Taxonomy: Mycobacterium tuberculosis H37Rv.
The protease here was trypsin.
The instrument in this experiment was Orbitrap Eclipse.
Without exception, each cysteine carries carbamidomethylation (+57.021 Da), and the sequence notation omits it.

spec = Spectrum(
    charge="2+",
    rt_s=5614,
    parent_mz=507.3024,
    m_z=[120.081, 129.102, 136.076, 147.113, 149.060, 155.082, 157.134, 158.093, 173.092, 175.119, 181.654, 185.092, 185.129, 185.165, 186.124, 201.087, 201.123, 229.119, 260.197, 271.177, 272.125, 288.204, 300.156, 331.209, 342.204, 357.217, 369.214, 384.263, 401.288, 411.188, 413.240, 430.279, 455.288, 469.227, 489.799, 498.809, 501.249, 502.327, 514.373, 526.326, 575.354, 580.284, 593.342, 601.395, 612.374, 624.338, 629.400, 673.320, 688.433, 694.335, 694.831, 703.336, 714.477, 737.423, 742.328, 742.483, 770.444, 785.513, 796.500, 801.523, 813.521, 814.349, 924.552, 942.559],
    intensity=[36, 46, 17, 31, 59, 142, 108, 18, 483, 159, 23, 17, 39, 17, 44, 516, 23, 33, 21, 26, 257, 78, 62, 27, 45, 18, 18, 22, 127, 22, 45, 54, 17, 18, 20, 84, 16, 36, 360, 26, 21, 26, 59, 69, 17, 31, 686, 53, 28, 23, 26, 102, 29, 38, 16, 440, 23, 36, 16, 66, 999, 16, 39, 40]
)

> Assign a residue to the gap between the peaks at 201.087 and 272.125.
The spacing of 71.038 matches alanine (A), whose residue mass is 71.037.

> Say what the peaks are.
175.119 y1 | 288.204 y2 | 401.288 y3 | 514.373 y4 | 629.400 y5 | 742.483 y6 | 813.521 y7 | 942.559 y8 | 201.087 b2 | 272.125 b3 | 158.093 y1-NH3 | 271.177 y2-NH3 | 384.263 y3-NH3 | 612.374 y5-NH3 | 796.500 y7-NH3 | 924.552 y8-H2O | 173.092 a2 | 157.134 internal AL-CO | 185.129 internal AL | 201.123 internal LD-CO | 229.119 internal LD | 300.156 internal ALD | 342.204 internal LDL | 413.240 internal ALDL | 455.288 internal LDLI

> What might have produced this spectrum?
AEALDLILR
Confidence: 0.99
Could also be: none
Probable second peptide in the scan: QTALVELLK (2+, m/z 507.81): 147.113 y1 | 260.197 y2 | 502.327 y4 | 601.395 y5 | 714.477 y6 | 785.513 y7